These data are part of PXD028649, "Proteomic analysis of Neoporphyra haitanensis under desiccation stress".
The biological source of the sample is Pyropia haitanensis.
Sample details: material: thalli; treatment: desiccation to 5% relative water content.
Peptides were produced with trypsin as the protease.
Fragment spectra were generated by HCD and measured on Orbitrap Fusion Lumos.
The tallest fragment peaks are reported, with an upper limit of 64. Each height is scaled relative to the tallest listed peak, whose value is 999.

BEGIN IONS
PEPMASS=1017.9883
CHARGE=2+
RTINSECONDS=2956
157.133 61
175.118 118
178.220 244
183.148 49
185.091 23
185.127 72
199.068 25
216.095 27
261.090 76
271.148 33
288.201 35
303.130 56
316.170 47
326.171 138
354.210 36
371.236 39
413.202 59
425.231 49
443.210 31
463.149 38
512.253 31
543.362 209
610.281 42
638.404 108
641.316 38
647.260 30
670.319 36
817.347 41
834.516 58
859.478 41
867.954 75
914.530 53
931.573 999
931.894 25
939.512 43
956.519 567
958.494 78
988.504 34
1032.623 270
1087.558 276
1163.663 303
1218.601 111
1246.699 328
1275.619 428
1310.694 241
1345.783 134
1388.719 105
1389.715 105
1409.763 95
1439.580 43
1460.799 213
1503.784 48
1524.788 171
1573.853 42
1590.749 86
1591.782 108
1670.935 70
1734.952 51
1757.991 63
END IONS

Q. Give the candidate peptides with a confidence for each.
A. ALMESDLGMMPNSDGVVIR (prob. 99%)

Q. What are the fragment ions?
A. 157.13 is a2, 175.12 is y1, 185.13 is b2, 288.20 is y2, 316.17 is b3, 463.15 is int MESD, 543.36 is y5, 647.26 is b6, 859.48 is y8, 956.52 is y9, 1087.56 is y10, 1218.60 is y11, 1275.62 is y12, 1388.72 is y13, 1389.72 is y13 M+1, 1590.75 is y15